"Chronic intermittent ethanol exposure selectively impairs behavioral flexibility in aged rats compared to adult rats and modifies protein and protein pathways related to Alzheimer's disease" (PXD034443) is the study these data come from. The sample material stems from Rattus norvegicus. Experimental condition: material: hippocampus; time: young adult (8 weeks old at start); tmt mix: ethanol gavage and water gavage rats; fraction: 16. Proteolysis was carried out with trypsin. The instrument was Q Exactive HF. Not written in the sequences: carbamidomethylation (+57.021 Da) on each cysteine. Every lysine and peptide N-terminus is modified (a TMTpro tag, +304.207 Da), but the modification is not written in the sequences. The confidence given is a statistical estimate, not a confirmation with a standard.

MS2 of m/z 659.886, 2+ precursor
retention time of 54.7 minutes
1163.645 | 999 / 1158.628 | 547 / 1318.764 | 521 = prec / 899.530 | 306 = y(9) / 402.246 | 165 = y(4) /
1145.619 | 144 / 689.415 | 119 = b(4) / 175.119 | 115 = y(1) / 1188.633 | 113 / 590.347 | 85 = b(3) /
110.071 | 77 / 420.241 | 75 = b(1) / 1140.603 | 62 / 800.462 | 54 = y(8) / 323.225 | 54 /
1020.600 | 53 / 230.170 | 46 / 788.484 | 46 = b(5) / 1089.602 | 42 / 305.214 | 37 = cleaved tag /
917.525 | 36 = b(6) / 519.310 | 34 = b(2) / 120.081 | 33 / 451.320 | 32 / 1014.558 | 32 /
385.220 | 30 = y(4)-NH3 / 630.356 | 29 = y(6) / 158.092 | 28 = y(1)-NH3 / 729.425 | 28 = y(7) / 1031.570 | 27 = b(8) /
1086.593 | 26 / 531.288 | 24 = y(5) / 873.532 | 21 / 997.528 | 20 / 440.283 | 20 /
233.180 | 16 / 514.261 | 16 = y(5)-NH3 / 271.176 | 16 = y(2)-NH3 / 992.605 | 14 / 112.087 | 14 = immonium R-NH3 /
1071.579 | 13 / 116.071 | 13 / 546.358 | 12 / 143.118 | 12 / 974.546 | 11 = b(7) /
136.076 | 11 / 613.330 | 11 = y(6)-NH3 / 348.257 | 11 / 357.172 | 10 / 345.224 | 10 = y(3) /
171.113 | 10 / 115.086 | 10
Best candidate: DVAVVEGGLR
Est. probability: 0.99
Elemental formula: C51[13C]7H100N14[15N]2O18 | Calculated monoisotopic mass: 1317.7577 Da | Bonds covered: 9 of 9 | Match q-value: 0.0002 | Residues the ladder does not order: none